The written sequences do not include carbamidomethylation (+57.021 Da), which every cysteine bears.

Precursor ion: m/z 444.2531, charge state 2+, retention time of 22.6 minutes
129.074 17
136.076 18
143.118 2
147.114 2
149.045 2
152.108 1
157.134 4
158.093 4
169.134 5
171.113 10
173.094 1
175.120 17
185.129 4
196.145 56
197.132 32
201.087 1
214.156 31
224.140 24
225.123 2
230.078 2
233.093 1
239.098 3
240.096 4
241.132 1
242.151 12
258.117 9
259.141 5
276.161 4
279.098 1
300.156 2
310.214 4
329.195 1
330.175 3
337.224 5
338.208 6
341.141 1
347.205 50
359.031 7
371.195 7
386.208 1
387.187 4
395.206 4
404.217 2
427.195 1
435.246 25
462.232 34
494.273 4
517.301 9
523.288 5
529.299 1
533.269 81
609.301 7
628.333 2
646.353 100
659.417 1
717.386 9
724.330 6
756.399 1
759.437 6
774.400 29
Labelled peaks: 175.120 y1 +R, 347.205 y3 +AT, 462.232 y4 +D, 533.269 y5 +A, 646.353 y6 +I, 759.437 y7 +I, 242.151 b2 +QI, 158.093 y1-NH3, 259.141 y2-NH3, 329.195 y3-H2O, 330.175 y3-NH3, 224.140 b2-H2O, 225.123 b2-NH3, 337.224 b3-H2O, 338.208 b3-NH3, 523.288 b5-H2O, 214.156 a2, 435.246 parent-H2O^2, 157.134 internal IA-CO, 173.094 internal AT, 185.129 internal IA, 300.156 internal IAD, 371.195 internal IADA
Putative peptide: QIIADATR (very strong, 99%)
Precursor error: +5.0 ppm | Explained intensity: 62% | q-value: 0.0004

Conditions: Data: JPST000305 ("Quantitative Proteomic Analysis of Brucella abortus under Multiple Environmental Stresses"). This one is from Brucella abortus. The sample: strain: 104-M; material: cells. Enzyme: trypsin. Source instrument: Q Exactive.